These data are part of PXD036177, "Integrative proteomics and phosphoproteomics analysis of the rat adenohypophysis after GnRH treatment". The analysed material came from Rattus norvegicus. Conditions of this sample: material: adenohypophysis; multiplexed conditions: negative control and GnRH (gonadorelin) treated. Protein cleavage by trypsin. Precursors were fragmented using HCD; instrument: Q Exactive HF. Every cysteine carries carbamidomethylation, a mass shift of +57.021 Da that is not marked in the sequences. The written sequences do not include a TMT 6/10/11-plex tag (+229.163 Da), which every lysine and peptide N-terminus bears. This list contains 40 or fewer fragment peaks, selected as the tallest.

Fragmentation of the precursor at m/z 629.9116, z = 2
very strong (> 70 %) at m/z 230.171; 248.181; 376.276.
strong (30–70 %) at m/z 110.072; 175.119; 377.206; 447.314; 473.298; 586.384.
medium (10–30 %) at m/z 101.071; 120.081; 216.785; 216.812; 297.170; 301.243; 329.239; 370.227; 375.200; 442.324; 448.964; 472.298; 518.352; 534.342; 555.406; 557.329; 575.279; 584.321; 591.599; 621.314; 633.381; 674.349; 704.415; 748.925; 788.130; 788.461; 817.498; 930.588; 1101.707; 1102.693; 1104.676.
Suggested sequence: VLIAQEK
Confidence: very high
Elemental formula: C52[13C]8H105N11[15N]2O15
Calculated monoisotopic mass: 1257.8062 Da
Explained intensity: 34%
Backbone bonds with an ion: 5 of 6
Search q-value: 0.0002
Species: Rattus norvegicus
Stretches of unproven order: Q5-E6
Peak labels: 101.07 is imm. Q | 230.17 is tag ion | 301.24 is a1 | 329.24 is b1 | 376.28 is y1 | 442.32 is b2 | 555.41 is b3 | 633.38 is y3 | 704.42 is y4 | 817.50 is y5 | 930.59 is y6